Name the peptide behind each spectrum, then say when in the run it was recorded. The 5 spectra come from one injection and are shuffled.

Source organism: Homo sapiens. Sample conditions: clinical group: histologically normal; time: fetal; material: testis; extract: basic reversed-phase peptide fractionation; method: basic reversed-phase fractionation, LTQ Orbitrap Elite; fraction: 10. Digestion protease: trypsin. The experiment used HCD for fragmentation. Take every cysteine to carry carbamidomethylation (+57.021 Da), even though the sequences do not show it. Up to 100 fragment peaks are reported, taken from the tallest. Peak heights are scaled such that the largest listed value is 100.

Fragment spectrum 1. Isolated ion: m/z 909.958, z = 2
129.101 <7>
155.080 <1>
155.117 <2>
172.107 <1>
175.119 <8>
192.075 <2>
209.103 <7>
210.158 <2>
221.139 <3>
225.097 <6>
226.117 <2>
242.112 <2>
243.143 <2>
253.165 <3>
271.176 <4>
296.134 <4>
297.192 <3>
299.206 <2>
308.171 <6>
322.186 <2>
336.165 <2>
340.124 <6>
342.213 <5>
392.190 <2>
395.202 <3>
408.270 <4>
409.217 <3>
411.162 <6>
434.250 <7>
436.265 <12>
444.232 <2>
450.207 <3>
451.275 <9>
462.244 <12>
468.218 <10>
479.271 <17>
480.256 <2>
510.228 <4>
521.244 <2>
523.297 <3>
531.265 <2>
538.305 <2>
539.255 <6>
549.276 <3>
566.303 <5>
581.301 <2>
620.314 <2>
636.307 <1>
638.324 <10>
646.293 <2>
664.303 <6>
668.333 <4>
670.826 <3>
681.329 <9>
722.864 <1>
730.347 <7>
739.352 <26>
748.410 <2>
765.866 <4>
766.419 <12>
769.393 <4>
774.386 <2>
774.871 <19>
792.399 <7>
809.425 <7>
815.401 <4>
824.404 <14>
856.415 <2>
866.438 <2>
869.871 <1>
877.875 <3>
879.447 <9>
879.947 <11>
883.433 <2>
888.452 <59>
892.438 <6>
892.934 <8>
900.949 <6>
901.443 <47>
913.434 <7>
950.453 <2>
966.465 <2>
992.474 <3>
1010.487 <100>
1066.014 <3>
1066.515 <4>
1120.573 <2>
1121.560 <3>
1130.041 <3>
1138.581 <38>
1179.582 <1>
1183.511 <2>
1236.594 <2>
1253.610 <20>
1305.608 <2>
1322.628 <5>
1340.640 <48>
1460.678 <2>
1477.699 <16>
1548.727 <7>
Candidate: [Carbamyl]-KVAHSDKPGSTSTASFR
How sure: 99%
Identified fragments:
155.080 int PG
172.107 b1
175.119 y1
209.103 int AH
225.097 int HS
242.112 int PGS
253.165 b2-H2O
271.176 b2
296.134 int AHS
308.171 int VAH
322.186 y2
340.124 int HSD
342.213 b3
392.190 y3-NH3
395.202 int VAHS
409.217 y3
411.162 int AHSD
451.275 a4
462.244 b4-NH3
468.218 int HSDK
479.271 b4
480.256 y4
538.305 a5
549.276 b5-NH3
566.303 b5
581.301 y5
664.303 b6-NH3
668.333 y6
670.826 y13++
681.329 b6
730.347 y14-H2O++
739.352 y14++
765.866 y15-H2O++
774.871 y15++
792.399 b7-NH3
809.425 b7
815.401 y16-H2O++
824.404 y16++
856.415 y8
900.949 parent-H2O++
901.443 parent-NH3++
913.434 y9
992.474 y10-H2O
1010.487 y10
1120.573 y11-H2O
1121.560 y11-NH3
1138.581 y11
1253.610 y12
1322.628 b13-NH3
1340.640 y13
1460.678 y14-NH3
1477.699 y14
1548.727 y15
Recorded at 17.0 min

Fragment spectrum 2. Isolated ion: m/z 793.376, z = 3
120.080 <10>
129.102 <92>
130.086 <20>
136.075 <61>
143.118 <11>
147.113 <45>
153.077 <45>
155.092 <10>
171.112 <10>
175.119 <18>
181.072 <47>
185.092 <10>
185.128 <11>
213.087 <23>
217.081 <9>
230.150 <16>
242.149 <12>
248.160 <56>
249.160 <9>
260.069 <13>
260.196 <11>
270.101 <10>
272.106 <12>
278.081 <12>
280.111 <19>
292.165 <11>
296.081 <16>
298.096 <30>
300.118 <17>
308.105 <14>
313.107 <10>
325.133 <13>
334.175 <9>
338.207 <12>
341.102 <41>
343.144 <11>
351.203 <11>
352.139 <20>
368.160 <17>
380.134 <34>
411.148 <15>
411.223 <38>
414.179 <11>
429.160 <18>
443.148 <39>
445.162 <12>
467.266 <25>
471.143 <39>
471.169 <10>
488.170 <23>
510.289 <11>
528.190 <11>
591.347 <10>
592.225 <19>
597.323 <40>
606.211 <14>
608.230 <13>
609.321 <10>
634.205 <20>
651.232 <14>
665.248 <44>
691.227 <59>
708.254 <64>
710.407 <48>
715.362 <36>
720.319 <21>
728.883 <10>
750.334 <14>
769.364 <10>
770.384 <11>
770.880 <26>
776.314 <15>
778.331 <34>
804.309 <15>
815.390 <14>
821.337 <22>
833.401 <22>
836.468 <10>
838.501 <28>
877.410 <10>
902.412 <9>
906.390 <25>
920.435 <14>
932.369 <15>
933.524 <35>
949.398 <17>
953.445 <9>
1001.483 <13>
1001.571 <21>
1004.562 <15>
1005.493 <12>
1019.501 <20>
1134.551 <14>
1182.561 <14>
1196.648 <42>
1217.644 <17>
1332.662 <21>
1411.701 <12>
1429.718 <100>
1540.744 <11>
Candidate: [Carbamyl]-HCFYGLQPDSEYKISVYTK
How sure: 99%
Identified fragments:
120.080 immonium F
129.102 y1-H2O
130.086 y1-NH3
136.075 immonium Y
143.118 int GL-CO
147.113 y1
153.077 a1
171.112 int GL
181.072 b1
185.092 int PD-CO
213.087 int PD
217.081 int SE
230.150 y2-H2O
242.149 int LQ
248.160 y2
280.111 int CF-CO
292.165 int YK
300.118 int PDS
308.105 int CF
313.107 a2
334.175 int YGL
341.102 b2
368.160 int FYG
411.223 y3
429.160 int PDSE
471.169 int CFY
488.170 b3
510.289 y4
528.190 int CFYG
592.225 int PDSEY
597.323 y5
609.321 y10++
651.232 b4
708.254 b5
710.407 y6
715.362 y12++
720.319 int PDSEYK
770.384 y13-H2O++
770.880 y13-NH3++
821.337 b6
838.501 y7
932.369 b7-NH3
949.398 b7
1001.571 y8
1019.501 y17++
1217.644 y10
1332.662 y11
1411.701 y12-H2O
1429.718 y12
1540.744 y13-NH3
Recorded at 46.3 min

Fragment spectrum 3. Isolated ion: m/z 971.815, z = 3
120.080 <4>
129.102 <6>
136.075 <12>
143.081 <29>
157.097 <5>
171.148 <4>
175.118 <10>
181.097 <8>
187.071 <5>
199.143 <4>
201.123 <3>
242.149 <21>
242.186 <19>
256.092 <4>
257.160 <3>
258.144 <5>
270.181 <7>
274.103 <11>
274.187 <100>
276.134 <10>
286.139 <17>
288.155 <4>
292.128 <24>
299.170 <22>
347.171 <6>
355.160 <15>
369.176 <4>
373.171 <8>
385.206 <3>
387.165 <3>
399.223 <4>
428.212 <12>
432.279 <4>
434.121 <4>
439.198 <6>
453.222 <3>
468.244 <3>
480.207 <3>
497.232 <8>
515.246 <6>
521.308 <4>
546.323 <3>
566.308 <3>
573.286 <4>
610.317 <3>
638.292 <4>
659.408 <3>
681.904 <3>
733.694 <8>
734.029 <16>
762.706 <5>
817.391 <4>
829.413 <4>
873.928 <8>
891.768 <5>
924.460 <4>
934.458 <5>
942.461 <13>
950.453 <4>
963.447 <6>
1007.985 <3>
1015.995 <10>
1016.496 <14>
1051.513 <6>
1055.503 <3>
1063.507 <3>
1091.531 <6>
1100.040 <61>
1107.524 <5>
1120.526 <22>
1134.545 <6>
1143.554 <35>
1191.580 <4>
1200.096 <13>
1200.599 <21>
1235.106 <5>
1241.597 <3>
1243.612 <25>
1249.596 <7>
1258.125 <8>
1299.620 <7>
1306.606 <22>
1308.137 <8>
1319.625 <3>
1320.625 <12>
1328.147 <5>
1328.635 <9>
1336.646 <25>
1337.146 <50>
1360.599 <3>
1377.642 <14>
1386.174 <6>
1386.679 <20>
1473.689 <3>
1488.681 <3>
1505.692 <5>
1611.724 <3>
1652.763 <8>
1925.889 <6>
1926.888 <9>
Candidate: [Carbamyl]-VVGESLSPAFHLQLEESTGSREQDVR
How sure: 99%
Identified fragments:
120.080 immonium F
129.102 int VG-CO
143.081 b1
157.097 int VG
175.118 y1
187.071 int GE
201.123 int SL
242.149 b2
256.092 int GES-H2O
257.160 y2-NH3
274.103 int GES
274.187 y2
286.139 int VGE
288.155 int SLS
299.170 b3
373.171 int VGES
385.206 int SLSP
428.212 b4
453.222 int PAFH
497.232 b5-H2O
515.246 b5
566.308 int PAFHL
610.317 b6-H2O
817.391 y14++
873.928 y15++
924.460 y25+++
942.461 y16++
1015.995 y17++
1016.496 y17++ isotope
1051.513 y18++
1091.531 y19-NH3++
1100.040 y19++
1134.545 y10
1143.554 y20++
1191.580 y21-NH3++
1200.096 y21++
1200.599 y21++ isotope
1235.106 y22-NH3++
1243.612 y22++
1299.620 y23-NH3++
1308.137 y23++
1320.625 b24++
1336.646 y24++
1337.146 y24++ isotope
1386.174 y25++
1488.681 y13-NH3
Recorded at 53.0 min

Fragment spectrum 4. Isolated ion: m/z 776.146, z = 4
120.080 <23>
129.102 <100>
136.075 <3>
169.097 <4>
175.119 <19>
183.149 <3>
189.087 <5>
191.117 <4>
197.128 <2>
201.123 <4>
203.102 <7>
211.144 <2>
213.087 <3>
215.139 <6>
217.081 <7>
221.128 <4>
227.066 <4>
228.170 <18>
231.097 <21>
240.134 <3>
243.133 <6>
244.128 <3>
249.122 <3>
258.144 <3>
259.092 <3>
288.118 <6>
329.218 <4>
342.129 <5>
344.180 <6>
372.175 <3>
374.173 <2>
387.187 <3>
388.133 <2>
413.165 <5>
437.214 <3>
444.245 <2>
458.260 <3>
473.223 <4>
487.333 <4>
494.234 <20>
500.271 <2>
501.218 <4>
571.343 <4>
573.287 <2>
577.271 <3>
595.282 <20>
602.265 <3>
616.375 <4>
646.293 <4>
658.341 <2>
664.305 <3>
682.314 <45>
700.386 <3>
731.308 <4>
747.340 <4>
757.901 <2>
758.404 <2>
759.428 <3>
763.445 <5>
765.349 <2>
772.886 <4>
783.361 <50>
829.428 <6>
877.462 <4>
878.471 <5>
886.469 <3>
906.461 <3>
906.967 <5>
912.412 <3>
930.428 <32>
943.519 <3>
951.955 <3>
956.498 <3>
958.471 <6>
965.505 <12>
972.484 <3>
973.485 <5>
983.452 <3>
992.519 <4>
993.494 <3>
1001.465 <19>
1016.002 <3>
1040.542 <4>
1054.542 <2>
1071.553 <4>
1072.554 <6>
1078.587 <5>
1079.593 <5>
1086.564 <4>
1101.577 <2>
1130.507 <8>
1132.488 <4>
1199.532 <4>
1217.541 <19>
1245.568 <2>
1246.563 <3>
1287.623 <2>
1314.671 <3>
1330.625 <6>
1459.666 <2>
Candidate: VKTEIEEELKSLDKEISEAFTSTGFDR
How sure: 98%
Identified fragments:
120.080 immonium F
175.119 y1
189.087 int TS
201.123 int SL
203.102 int TE-CO
211.144 b2-NH3
213.087 int TE-H2O
215.139 int EI-CO
217.081 int SE
221.128 int FT-CO
228.170 b2
231.097 int TE
240.134 int KE-H2O
243.133 int EI
244.128 int DK
249.122 int FT
258.144 int KE
259.092 int EE
288.118 int SEA
329.218 b3
344.180 int TEI
372.175 int EIE
388.133 int EEE
437.214 y3
444.245 int KSLD
458.260 b4
473.223 int TEIE
494.234 y4
500.271 int EELK
501.218 int EIEE
571.343 b5
577.271 y5-H2O
595.282 y5
664.305 y6-H2O
682.314 y6
700.386 b6
757.901 b13++
758.404 b13++ isotope
765.349 y7-H2O
783.361 y7
829.428 b7
877.462 b15-H2O++
886.469 b15++
912.412 y8-H2O
930.428 y8
951.955 y17++
958.471 b8
983.452 y9-H2O
1001.465 y9
1016.002 y18++
1071.553 b9
1072.554 y19++
1086.564 b19++
1130.507 y10
1199.532 y11-H2O
1217.541 y11
1330.625 y12
1459.666 y13
Recorded at 76.0 min

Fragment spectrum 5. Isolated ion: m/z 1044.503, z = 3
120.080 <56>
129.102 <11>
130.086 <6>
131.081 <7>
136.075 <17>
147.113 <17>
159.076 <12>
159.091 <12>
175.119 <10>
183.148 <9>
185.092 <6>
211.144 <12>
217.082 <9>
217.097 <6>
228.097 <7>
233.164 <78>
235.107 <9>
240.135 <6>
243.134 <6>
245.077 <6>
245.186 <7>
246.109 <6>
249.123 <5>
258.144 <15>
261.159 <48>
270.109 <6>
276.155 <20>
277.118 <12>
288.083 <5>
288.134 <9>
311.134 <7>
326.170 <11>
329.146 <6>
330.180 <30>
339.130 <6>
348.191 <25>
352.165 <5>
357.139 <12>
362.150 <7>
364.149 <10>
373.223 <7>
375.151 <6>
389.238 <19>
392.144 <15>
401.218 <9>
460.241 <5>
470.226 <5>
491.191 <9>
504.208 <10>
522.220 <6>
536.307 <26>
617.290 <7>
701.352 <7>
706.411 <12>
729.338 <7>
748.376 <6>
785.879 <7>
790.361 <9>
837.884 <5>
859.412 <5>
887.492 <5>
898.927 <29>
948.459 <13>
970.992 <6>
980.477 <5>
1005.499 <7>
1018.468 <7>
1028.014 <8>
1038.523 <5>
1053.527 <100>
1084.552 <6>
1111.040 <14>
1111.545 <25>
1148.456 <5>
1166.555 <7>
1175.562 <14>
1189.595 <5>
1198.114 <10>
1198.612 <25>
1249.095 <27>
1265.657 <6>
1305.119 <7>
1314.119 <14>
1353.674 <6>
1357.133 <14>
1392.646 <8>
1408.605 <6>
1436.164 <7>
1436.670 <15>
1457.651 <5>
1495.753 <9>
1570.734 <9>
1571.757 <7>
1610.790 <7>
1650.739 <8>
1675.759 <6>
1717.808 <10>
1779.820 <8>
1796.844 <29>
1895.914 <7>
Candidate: LFSASEFEDPLVGEDTERANSMGLFLQ[Deamidated]K
How sure: 99%
Identified fragments:
120.080 immonium F
129.102 y1-H2O
130.086 y1-NH3
131.081 int SA-CO
147.113 y1
159.076 int SA
183.148 int PL-CO
211.144 int PL
217.082 int SE
217.097 int FS-H2O
228.097 int SAS-H2O
233.164 a2
235.107 int FS
243.134 int LQ[Deamidated]
245.077 int ED
246.109 int SAS
249.123 int EF-CO
258.144 y2-H2O
261.159 b2
276.155 y2
277.118 int EF
326.170 int DPL
330.180 b3-H2O
348.191 b3
364.149 int SEF
375.151 int SASE
389.238 y3
392.144 int FED
401.218 b4-H2O
536.307 y4
617.290 b6-H2O
706.411 y6
748.376 y13++
898.927 y16++
948.459 y17++
1038.523 y9
1053.527 y19++
1111.040 y20++
1111.545 y20++ isotope
1166.555 y21-H2O++
1175.562 y21++
1249.095 y22++
1265.657 y11
1357.133 y24++
1436.164 y26++
1436.670 y26++ isotope
1495.753 y13
1610.790 y14
1779.820 y16-NH3
1796.844 y16
1895.914 y17
Recorded at 64.0 min